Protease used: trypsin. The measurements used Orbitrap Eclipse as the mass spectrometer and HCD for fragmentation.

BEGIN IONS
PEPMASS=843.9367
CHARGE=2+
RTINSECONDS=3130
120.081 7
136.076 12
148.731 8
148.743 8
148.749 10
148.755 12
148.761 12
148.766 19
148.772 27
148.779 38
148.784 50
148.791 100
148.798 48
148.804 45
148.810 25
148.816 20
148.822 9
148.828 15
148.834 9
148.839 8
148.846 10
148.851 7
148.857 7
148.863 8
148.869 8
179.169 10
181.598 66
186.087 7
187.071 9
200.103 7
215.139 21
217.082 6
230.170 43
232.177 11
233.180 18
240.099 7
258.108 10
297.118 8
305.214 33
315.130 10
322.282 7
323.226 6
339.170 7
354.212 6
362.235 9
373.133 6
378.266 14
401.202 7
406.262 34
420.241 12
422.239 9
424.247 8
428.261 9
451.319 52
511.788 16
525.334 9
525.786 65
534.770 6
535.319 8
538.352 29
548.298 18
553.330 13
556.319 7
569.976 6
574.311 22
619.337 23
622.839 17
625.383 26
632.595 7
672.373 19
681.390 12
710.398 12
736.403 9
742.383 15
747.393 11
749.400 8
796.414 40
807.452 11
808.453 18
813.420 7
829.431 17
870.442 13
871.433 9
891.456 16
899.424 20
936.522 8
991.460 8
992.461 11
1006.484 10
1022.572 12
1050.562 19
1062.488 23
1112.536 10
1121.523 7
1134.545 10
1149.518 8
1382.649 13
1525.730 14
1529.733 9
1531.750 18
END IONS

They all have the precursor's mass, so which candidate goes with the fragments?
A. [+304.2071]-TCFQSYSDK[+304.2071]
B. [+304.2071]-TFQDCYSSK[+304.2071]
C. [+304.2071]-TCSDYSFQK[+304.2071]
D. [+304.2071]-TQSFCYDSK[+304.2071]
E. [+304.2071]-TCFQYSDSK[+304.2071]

B, that is, [+304.2071]-TFQDCYSSK[+304.2071]. The b and y ions that match come to 4 for A, 13 for B, 2 for C, 5 for D and 4 for E.

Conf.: firm, 99%
Peak labels:
y1: 451.32
y2: 538.35
y3: 625.38
y5: 891.46
y6: 1006.48
y7: 1134.55
b1: 406.26
b2: 553.33
b3: 681.39
b4: 796.41
b5: 899.42
b6: 1062.49
b7: 1149.52
b2-H2O: 535.32
a1: 378.27
a2: 525.33
a5: 871.43
a7: 1121.52
imm F: 120.08
imm Y: 136.08
whole tag: 305.21